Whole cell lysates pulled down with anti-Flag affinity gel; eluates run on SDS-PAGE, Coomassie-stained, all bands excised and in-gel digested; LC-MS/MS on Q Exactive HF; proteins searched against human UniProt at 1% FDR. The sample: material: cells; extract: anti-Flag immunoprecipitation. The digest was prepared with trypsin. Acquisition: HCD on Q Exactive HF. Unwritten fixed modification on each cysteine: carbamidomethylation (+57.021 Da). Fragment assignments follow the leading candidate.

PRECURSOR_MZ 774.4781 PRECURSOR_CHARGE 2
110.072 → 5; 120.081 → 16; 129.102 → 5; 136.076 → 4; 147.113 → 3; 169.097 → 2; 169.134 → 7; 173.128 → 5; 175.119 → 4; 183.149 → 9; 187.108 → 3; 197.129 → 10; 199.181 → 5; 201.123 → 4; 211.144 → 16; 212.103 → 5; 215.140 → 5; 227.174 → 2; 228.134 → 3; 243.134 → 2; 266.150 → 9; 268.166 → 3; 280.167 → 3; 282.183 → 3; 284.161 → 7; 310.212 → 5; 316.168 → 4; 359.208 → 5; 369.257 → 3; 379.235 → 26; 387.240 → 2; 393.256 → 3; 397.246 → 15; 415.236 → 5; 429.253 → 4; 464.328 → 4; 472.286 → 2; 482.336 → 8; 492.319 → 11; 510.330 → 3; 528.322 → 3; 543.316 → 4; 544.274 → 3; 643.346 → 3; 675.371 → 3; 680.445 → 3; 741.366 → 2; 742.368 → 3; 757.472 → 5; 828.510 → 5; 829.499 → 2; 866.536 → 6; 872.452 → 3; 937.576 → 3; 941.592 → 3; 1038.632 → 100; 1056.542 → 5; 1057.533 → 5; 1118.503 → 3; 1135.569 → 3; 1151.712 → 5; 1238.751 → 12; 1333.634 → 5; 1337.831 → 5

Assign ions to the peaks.
ion	m/z
internal-VS-H2O	169.097
internal-PV-CO	169.134
internal-SI-CO	173.128
y_1	175.119
a_2	183.149
internal-VS	187.108
internal-PV	197.129
internal-SI	201.123
b_2	211.144
internal-PVS-H2O	266.150
internal-PLA	282.183
internal-PVS	284.161
b_3	310.212
y_3	359.208
y_7++	379.235
b_4	397.246
y_4	472.286
a_5	482.336
b_5-H2O	492.319
b_5	510.330
y_8	828.510
y_9	941.592
y_10	1038.632
y_11	1151.712
y_12	1238.751
y_13	1337.831

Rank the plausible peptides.
1. LPVSIPLASVVLPSR	near certain